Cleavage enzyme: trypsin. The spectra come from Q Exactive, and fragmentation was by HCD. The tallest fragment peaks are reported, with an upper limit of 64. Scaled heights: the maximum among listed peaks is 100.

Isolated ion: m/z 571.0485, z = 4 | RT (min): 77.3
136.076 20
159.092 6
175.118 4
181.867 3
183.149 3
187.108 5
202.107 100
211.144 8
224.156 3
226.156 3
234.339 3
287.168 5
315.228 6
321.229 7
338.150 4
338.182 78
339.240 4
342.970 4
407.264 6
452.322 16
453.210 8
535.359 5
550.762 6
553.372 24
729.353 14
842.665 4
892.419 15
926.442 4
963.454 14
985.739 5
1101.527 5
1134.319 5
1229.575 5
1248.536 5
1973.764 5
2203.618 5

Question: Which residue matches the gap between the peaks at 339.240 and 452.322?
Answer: The spacing of 113.082 matches leucine or isoleucine (L/I), whose residue mass is 113.084.

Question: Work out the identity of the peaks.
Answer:
y(1) 175.118
y(2) 338.182
y(3) 453.210
y(5) 729.353
y(6) 892.419
y(7) 963.454
y(8)++ 550.762
y(9) 1229.575
b(2) 226.156
b(3) 339.240
b(4) 452.322
b(5) 553.372
b(3)-H2O 321.229
b(5)-H2O 535.359
PL-CO internal 183.149
PL internal 211.144
imm Y 136.076
imm W 159.092

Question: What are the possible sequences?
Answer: KPLLTVDVWEHAYYIDYR (confident)

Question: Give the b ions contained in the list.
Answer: b2, b3, b4 and b5.

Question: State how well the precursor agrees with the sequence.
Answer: Taking 571.0468 as the calculated m/z, the error equals +3.1 ppm.